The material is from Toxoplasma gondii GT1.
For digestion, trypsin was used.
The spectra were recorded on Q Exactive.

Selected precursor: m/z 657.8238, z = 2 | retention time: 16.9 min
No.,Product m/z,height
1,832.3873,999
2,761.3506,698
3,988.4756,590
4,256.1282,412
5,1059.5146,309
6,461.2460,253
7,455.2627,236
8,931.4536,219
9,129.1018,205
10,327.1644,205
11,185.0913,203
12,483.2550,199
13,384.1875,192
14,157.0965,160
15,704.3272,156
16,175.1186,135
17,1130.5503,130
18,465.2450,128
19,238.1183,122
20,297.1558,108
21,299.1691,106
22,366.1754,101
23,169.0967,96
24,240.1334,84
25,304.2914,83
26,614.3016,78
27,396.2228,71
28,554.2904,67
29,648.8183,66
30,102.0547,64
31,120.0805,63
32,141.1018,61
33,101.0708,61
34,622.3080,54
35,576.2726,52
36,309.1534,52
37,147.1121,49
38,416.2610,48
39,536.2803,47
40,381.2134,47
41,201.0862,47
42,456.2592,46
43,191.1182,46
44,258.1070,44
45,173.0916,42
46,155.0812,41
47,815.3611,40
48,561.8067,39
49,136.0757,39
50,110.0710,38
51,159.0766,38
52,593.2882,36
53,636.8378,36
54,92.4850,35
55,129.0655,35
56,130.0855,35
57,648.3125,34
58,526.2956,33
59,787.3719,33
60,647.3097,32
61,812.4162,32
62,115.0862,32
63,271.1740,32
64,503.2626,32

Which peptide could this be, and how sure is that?
1. SPAAGVAGGADASQR, 99%

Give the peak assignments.
832.3873 → y9
761.3506 → y8
988.4756 → y11
256.1282 → b3
1059.5146 → y12
461.2460 → y4
455.2627 → a6
931.4536 → y10
327.1644 → b4
185.0913 → b2
483.2550 → b6
384.1875 → b5
157.0965 → a2
704.3272 → y7
175.1186 → y1
1130.5503 → y13
465.2450 → b6-H2O
238.1183 → b3-H2O
297.1558 → int. PAAG
299.1691 → a4
366.1754 → b5-H2O
169.0967 → int. PA
240.1334 → int. PAA
614.3016 → y14²⁺
396.2228 → int. PAAGV
554.2904 → b7
648.8183 → precursor-H2O²⁺
141.1018 → int. PA-CO
101.0708 → immonium Q
576.2726 → y5
309.1534 → b4-H2O
536.2803 → b7-H2O
258.1070 → int. ADA
815.3611 → y9-NH3
159.0766 → int. AS
129.0655 → int. AG
526.2956 → a7
647.3097 → y6

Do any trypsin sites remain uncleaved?
No, none.

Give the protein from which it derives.
Protein phosphatase 2C domain-containing protein (TGGT1_267100, S7VVP7), residues 447 to 461.

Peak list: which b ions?
b2, b3, b4, b5, b6 and b7.

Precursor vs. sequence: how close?
The theoretical value, m/z 657.8235, yields a relative error of +0.5 ppm.